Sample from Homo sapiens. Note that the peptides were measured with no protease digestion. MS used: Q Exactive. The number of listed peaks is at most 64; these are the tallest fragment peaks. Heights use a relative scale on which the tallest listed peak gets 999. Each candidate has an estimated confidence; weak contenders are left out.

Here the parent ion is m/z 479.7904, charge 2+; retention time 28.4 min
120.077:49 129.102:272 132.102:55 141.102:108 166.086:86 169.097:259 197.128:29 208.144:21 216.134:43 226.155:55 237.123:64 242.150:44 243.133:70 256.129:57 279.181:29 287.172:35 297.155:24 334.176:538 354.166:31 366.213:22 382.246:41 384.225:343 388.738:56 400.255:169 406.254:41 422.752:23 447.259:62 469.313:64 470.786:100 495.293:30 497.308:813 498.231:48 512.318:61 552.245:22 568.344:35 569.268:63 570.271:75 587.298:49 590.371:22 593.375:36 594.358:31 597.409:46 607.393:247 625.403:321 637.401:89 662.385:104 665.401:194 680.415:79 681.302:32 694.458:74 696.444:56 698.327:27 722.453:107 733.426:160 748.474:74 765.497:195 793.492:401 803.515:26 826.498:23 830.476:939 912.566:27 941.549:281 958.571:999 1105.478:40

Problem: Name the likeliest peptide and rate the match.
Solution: KPASKIPAF - 99%

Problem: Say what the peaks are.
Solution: 958.571 (precursor), 830.476 (y8), 497.308 (internal-PASKI), 334.176 (y3), 793.492 (b8), 384.225 (b4), 625.403 (b6), 169.097 (internal-PA), 607.393 (b6-H2O), 765.497 (a8), 400.255 (internal-ASKI), 733.426 (y7), 141.102 (internal-PA-CO), 722.453 (b7), 662.385 (y6), 470.786 (precursor-H2O(2+)), 166.086 (y1), 694.458 (a7), 237.123 (y2), 447.259 (y4), 512.318 (b5), 256.129 (internal-PAS), 388.738 (b8-NH3(2+)), 226.155 (b2), 597.409 (a6), 216.134 (internal-SK), 287.172 (internal-ASK), 594.358 (internal-PASKIP), 495.293 (b5-NH3), 279.181 (b3-H2O), 366.213 (b4-H2O), 208.144 (b2-H2O)

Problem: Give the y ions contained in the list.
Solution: y1, y2, y3, y4, y6, y7 and y8.

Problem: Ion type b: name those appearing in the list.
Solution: b2, b4, b5, b6, b7 and b8.